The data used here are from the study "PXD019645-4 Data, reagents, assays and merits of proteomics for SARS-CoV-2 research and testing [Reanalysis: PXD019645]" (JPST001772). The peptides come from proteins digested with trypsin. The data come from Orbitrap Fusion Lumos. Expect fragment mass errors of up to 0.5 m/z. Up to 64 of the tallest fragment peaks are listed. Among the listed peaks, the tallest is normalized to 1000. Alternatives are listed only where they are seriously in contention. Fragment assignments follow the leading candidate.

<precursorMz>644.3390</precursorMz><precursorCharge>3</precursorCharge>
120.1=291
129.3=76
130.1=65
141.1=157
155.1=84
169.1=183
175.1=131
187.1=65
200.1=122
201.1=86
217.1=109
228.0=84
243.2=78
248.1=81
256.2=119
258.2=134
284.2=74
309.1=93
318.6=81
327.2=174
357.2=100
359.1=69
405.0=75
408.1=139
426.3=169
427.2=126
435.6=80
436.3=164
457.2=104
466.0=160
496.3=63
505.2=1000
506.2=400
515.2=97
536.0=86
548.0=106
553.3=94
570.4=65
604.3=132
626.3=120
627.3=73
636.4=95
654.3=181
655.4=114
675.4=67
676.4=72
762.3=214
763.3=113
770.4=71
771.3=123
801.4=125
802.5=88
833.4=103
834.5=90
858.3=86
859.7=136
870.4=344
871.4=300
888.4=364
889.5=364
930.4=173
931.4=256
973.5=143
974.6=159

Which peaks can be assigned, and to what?
Imm-F at 120.1, y2+ at 248.1, y3+ at 408.1, y9++ at 466.0, b4+ at 496.3, y4+ at 505.2, y4+ isotope at 506.2, b5+ at 553.3, y5+ at 604.3, b6-H2O+ at 636.4, b6+ at 654.3, y6+ at 675.4, y7+ at 762.3, y7+ isotope at 763.3, b7+ at 801.4, y8+ at 833.4, b8-H2O+ at 870.4, b8+ at 888.4, y9+ at 930.4

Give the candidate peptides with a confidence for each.
RLPEGTFSIPASAVPC(+57.02)TK [0.99]